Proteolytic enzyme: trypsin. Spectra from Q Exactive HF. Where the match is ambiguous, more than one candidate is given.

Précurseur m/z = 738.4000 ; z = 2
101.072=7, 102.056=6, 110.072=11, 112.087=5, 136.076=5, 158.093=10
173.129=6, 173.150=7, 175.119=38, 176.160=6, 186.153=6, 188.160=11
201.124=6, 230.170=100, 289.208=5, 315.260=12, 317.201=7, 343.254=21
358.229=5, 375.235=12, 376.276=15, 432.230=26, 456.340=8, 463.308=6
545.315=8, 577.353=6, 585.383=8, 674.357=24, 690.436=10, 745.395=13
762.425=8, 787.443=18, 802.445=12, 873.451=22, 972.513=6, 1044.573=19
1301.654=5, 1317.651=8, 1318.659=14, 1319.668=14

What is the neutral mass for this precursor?
Neutral mass = 2 × (m/z − 1.00728) = 1474.785 Da.

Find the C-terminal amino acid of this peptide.
Arginine (R)

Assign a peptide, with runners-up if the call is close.
[TMT6plex]-SDLEAQVESLR
How sure: near certain
Alternative assignments: nothing close

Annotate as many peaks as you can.
ion	m/z
tag ion	230.17
y1	175.12
b2	432.23
b4	674.36
b6	873.45
y9	1044.57
b5	745.40
y7	802.45
y3	375.24
y1-NH3	158.09
b3	545.32
b1	317.20
Q immonium	101.07
E immonium	102.06
b7	972.51
a1	289.21
R-NH3 immonium	112.09
Probably co-isolated: [TMT6plex]-LIESDLNSK[TMT6plex] [z=2] - y1 376.28, b2 456.34, y2 463.31, y3 577.35, b3 585.38, y4 690.44, b5 787.44